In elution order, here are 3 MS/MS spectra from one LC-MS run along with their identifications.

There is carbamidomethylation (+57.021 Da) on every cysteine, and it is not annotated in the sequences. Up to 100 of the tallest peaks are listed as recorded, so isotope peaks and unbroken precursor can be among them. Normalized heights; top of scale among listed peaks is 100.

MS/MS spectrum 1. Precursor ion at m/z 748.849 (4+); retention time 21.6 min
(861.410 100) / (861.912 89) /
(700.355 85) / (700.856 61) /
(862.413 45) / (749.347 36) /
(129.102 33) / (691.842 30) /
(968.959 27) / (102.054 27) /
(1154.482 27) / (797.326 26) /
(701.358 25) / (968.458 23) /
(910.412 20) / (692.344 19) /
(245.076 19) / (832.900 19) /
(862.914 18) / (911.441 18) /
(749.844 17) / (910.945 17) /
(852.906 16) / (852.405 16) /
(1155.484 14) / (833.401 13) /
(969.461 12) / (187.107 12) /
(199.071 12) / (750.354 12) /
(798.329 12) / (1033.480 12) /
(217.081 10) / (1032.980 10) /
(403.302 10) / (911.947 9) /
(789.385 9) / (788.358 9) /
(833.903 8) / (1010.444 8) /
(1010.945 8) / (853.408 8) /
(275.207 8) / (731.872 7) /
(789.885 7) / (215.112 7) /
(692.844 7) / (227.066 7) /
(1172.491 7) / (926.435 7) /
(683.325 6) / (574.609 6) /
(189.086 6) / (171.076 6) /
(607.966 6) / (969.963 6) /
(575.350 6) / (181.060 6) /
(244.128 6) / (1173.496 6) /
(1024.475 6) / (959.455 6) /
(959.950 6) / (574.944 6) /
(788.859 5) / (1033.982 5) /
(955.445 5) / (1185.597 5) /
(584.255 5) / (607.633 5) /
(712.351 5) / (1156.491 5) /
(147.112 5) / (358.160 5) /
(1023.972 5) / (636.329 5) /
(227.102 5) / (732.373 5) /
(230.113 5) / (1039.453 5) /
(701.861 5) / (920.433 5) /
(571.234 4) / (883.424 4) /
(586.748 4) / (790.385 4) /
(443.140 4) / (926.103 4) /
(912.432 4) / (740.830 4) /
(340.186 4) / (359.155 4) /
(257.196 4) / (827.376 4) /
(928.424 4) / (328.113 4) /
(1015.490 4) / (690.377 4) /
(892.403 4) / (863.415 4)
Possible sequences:
1. ESEDKPEIEDVGSDEEEEKKDGDKKK | 99%
Modifications: none
Protein: Heat shock protein HSP 90-alpha (HSP90AA1, P07900)
Peak assignments: 102.054 [a1]; 129.102 [y1-H2O]; 147.112 [y1]; 189.086 [a2]; 199.071 [b2-H2O]; 217.081 [b2]; 227.066 [internal ED-H2O]; 227.102 [internal PE]; 244.128 [internal DK]; 245.076 [internal ED]; 257.196 [y2-H2O]; 275.207 [y2]; 328.113 [b3-H2O]; 340.186 [internal PEI]; 358.160 [internal IED]; 359.155 [internal DVGS]; 403.302 [y3]; 443.140 [b4-H2O]; 571.234 [b5-H2O]; 574.609 [y15+++]; 574.944 [y15+++ iso1]; 575.350 [y5]; 584.255 [internal PEIED]; 586.748 [b10++]; 607.633 [y16+++]; 607.966 [y16+++ iso1]; 683.325 [internal PEIEDV]; 690.377 [y6]; 731.872 [y12++]; 732.373 [y12++ iso1]; 789.385 [y13++]; 789.885 [y13++ iso1]; 790.385 [y13++ iso2]; 797.326 [b7-H2O]; 798.329 [b7-H2O iso1]; 832.900 [y14++]; 833.401 [y14++ iso1]; 833.903 [y14++ iso2]; 852.405 [y15-H2O++]; 852.906 [y15-H2O++ iso1]; 853.408 [y15-H2O++ iso2]; 861.410 [y15++]; 861.912 [y15++ iso1]; 862.413 [y15++ iso2]; 862.914 [y15++ iso3]; 910.412 [b8-H2O]; 910.945 [y16++]; 911.441 [y16++ iso1]; 911.947 [y16++ iso2]; 926.103 [y24+++]; 926.435 [y24+++ iso1]; 928.424 [b8]; 959.455 [y17-H2O++]; 959.950 [y17-H2O++ iso1]; 968.458 [y17++]; 968.959 [y17++ iso1]; 969.461 [y17++ iso2]; 969.963 [y17++ iso3]; 1023.972 [y18-H2O++]; 1024.475 [y18-H2O++ iso1]; 1032.980 [y18++]; 1033.480 [y18++ iso1]; 1033.982 [y18++ iso2]; 1039.453 [b9-H2O]; 1154.482 [b10-H2O]; 1155.484 [b10-H2O iso1]; 1156.491 [b10-H2O iso2]; 1172.491 [b10]; 1173.496 [b10 iso1]

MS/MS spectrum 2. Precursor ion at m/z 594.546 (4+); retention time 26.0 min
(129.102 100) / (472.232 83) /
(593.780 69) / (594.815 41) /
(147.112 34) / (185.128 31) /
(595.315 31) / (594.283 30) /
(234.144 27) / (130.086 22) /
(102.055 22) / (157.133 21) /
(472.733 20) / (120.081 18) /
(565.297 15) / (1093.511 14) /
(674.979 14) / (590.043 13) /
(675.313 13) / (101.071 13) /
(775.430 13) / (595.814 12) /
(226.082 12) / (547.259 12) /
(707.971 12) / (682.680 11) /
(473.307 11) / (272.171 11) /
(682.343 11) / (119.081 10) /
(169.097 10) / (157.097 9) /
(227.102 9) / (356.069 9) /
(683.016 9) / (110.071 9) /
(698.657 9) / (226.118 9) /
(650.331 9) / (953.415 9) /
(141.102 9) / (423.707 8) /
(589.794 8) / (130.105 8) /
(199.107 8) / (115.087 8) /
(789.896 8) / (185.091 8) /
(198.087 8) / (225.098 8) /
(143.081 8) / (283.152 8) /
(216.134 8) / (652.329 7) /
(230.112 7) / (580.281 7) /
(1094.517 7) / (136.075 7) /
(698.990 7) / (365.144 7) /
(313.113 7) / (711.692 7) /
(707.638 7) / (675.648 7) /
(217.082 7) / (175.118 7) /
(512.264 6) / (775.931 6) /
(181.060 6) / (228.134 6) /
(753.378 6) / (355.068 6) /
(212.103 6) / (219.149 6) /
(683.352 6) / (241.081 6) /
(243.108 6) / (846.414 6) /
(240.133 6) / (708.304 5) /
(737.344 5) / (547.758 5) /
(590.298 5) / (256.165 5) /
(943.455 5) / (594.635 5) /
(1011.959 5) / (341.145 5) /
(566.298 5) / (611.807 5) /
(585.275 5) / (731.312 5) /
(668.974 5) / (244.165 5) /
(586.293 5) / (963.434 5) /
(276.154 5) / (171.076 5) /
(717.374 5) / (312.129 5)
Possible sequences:
1. QNSPAGNKENIKPNETSPSFSK as its M+1 isotope | 90%
Modifications: none
Protein: Ataxin-2 (ATXN2, Q99700)
Peak assignments: 101.071 [a1]; 102.055 [Imm-E]; 120.081 [Imm-F]; 129.102 [y1-H2O]; 130.086 [y1-NH3]; 130.105 [y1-H2O iso1]; 147.112 [y1]; 216.134 [y2-H2O]; 225.098 [b2-H2O]; 226.082 [b2-NH3]; 226.118 [internal PAG]; 234.144 [y2]; 243.108 [b2]; 283.152 [y5++]; 312.129 [b3-H2O]; 313.113 [b3-NH3]; 341.145 [internal PNE]; 547.259 [y10++]; 547.758 [y10++ iso1]; 565.297 [y5]; 566.298 [y5 iso1]; 589.794 [p-H2O++++]; 590.043 [p-NH3++++]; 590.298 [p-NH3++++ iso1]; 652.329 [y6]; 682.343 [y19+++]; 682.680 [y19+++ iso1]; 683.016 [y19+++ iso2]; 683.352 [y19+++ iso3]; 753.378 [y7]; 1093.511 [y10]; 1094.517 [y10 iso1]

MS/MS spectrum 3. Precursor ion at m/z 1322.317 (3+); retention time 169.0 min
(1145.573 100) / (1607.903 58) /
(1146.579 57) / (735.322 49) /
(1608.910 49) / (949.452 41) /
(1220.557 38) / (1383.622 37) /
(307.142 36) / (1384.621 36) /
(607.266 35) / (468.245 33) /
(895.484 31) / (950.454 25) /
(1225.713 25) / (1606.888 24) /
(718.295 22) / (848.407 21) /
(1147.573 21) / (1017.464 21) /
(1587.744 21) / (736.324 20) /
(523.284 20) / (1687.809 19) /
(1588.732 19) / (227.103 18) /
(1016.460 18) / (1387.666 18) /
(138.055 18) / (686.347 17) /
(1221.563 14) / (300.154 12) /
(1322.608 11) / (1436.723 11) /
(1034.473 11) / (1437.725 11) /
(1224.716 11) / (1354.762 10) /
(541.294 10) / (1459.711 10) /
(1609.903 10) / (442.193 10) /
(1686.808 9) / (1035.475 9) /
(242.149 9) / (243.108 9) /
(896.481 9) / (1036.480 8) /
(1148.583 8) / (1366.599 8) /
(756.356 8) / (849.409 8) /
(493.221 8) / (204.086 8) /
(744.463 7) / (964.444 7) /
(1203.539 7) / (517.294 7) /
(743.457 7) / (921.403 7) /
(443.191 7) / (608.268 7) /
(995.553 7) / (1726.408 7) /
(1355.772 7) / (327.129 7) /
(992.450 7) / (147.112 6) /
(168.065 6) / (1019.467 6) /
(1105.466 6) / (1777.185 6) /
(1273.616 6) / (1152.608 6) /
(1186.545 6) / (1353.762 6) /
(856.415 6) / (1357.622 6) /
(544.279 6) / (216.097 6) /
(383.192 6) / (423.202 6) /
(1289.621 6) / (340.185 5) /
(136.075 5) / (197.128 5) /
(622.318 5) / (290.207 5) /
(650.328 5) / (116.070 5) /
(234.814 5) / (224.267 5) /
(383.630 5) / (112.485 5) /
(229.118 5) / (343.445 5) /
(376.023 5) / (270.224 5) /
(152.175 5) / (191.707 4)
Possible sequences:
1. EGILQYCQEVYPELQITNVVEANQPVTIQNWCK as its M+1 isotope | 90%
Modifications: only the fixed ones
Protein: Amyloid-beta precursor protein (APP, P05067)
Peak assignments: 136.075 [Imm-Y]; 147.112 [y1]; 197.128 [internal PV]; 216.097 [internal TN]; 227.103 [internal PE]; 229.118 [internal EV]; 242.149 [internal LQ]; 243.108 [internal NQ]; 300.154 [b3]; 307.142 [y2]; 340.185 [internal PEL]; 468.245 [internal PELQ]; 493.221 [y3]; 523.284 [b5-H2O]; 541.294 [b5]; 607.266 [y4]; 608.268 [y4 iso1]; 686.347 [b6-H2O]; 718.295 [y5-NH3]; 735.322 [y5]; 736.324 [y5 iso1]; 848.407 [y6]; 849.409 [y6 iso1]; 949.452 [y7]; 950.454 [y7 iso1]; 992.450 [b8]; 1145.573 [y9]; 1146.579 [y9 iso1]; 1147.573 [y9 iso2]; 1148.583 [y9 iso3]; 1203.539 [b10-NH3]; 1220.557 [b10]; 1221.563 [b10 iso1]; 1366.599 [b11-NH3]; 1383.622 [b11]; 1384.621 [b11 iso1]; 1387.666 [y11]; 1587.744 [y13]; 1686.808 [y14]; 1687.809 [y14 iso1]

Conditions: The sample comes from Homo sapiens. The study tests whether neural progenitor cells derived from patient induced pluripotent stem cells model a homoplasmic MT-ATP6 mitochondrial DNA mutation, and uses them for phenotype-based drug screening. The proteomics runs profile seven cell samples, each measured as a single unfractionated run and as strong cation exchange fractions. Cell proteome digests analysed on a Q Exactive Plus, either as one unfractionated run or after strong cation exchange (SCX) peptide fractionation. The sample: method: strong cation exchange fractionation; extract: strong cation exchange peptide fraction; fraction: SCX fraction 4. The digesting enzyme was trypsin. Note that fragmentation was by HCD.